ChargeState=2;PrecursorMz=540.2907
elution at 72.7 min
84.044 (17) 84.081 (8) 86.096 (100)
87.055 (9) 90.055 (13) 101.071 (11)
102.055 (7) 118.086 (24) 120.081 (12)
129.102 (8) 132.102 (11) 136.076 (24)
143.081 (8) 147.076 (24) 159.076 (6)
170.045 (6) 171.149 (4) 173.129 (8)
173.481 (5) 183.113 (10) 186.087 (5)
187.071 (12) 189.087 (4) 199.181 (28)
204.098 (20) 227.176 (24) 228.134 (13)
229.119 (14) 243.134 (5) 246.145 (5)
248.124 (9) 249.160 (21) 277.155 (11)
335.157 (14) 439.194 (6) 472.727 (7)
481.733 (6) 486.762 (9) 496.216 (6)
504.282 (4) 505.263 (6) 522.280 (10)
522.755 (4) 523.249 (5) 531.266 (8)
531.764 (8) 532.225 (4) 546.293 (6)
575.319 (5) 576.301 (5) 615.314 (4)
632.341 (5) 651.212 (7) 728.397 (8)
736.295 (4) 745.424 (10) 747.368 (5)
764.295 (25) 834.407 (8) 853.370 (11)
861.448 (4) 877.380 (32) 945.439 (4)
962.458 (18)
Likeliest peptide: YILNAGLSTGA
Posterior probability: 0.99
PTMs: none; Theoretical neutral mass: 1078.5659 Da; Precursor mass error: +0.9 ppm; Matched intensity: 37%; Bond coverage: 8 of 10; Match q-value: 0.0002; Source protein: Cadherin-11 (CDH11, P55287); Position in protein: 609-619; Organism: Homo sapiens; Neutral mass: 1078.567 Da; Stretches of unproven order: Y1-I2, L3-N4
Matched peaks:
84.044 (17)[n/a] 84.081 (8)[n/a] 86.096 (100)[Imm-L/I]
87.055 (9)[Imm-N] 90.055 (13)[y1+] 101.071 (11)[n/a]
102.055 (7)[n/a] 118.086 (24)[n/a] 120.081 (12)[n/a]
129.102 (8)[n/a] 132.102 (11)[n/a] 136.076 (24)[Imm-Y]
143.081 (8)[n/a] 147.076 (24)[y2+] 159.076 (6)[n/a]
170.045 (6)[n/a] 171.149 (4)[n/a] 173.129 (8)[n/a]
173.481 (5)[n/a] 183.113 (10)[n/a] 186.087 (5)[n/a]
187.071 (12)[n/a] 189.087 (4)[n/a] 199.181 (28)[n/a]
204.098 (20)[n/a] 227.176 (24)[n/a] 228.134 (13)[n/a]
229.119 (14)[n/a] 243.134 (5)[n/a] 246.145 (5)[n/a]
248.124 (9)[y3+] 249.160 (21)[a2+] 277.155 (11)[b2+]
335.157 (14)[y4+] 439.194 (6)[n/a] 472.727 (7)[n/a]
481.733 (6)[n/a] 486.762 (9)[n/a] 496.216 (6)[n/a]
504.282 (4)[b4+] 505.263 (6)[y6+] 522.280 (10)[n/a]
522.755 (4)[n/a] 523.249 (5)[n/a] 531.266 (8)[n/a]
531.764 (8)[n/a] 532.225 (4)[n/a] 546.293 (6)[n/a]
575.319 (5)[b5+] 576.301 (5)[y7+] 615.314 (4)[b6-NH3+]
632.341 (5)[b6+] 651.212 (7)[n/a] 728.397 (8)[b7-NH3+]
736.295 (4)[n/a] 745.424 (10)[b7+] 747.368 (5)[n/a]
764.295 (25)[n/a] 834.407 (8)[n/a] 853.370 (11)[n/a]
861.448 (4)[n/a] 877.380 (32)[n/a] 945.439 (4)[n/a]
962.458 (18)[n/a]

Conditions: Taxon: Homo sapiens. Experimental condition: run type: fraction series; strain: SK-N-MC expressing HLA-A*02:01; material: cells; health: Ewing sarcoma; treatment: interferon gamma; dose: 100 IU/mL; time: 24 h; extract: HLA class I peptides (bb7.2 immunoprecipitation); fraction: 9. There was no protease digestion in this experiment. Spectra were acquired by HCD fragmentation; the instrument was Orbitrap Fusion.